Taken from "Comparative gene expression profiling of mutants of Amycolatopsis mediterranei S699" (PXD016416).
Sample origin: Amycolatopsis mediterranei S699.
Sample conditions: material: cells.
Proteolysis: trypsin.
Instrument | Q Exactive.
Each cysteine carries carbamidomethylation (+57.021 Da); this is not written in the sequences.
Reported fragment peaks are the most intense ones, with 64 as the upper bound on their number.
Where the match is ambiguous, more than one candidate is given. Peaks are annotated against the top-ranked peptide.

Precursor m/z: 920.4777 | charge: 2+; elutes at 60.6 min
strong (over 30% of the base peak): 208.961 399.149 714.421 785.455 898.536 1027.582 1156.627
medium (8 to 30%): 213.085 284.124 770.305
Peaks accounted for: 714.421 y7+, 785.455 y8+, 898.536 y9+, 1027.582 y10+, 1156.627 y11+, 213.085 int PD, 284.124 int PDA, 399.149 int PDAD
Shortlist:
* ATPDADLEELAANIAVAR (0.90)
PTMs: none | Calculated monoisotopic mass: 1838.9374 Da | Mass error: +1.9 ppm | Protein match: FO synthase (fbiC, A0A9R0P3F5) | Residues: 285-302 | Organism: Amycolatopsis mediterranei | Neutral mass: 1838.941 Da | Residues the ladder does not order: A1-L7, A12-R18